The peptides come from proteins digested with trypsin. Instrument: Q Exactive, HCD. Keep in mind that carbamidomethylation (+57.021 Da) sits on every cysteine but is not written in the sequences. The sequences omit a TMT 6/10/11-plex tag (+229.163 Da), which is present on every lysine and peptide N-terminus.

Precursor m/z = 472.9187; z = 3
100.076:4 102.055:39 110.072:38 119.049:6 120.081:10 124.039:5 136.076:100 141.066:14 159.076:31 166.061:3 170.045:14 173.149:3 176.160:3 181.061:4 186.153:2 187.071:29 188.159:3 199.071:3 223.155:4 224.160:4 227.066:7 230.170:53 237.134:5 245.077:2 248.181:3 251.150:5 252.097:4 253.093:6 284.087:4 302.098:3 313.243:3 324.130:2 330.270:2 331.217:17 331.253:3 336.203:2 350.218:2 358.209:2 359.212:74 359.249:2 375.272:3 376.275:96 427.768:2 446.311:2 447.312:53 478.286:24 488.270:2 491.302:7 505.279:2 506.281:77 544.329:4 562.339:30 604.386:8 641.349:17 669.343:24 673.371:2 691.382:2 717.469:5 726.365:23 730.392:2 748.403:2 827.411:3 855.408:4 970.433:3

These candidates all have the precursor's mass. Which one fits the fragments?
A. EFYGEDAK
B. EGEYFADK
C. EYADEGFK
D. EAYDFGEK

Candidate A: EFYGEDAK.

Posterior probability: 99%
Labelled peaks: immonium E 102.055, immonium F 120.081, immonium Y 136.076, internal GE-CO 159.076, internal GE 187.071, y2²⁺ 224.160, internal ED-H2O 227.066, whole tag 230.170, internal ED 245.077, internal GED-H2O 284.087, internal GED 302.098, a1 331.217, b1 359.212, y1-NH3 359.249, y1 376.275, y2 447.312, a2 478.286, b2-H2O 488.270, b2 506.281, y3-H2O 544.329, y3 562.339, a3 641.349, b3 669.343, y4-H2O 673.371, y4 691.382, b4 726.365, y5-H2O 730.392, y5 748.403, a5 827.411, b5 855.408, b6 970.433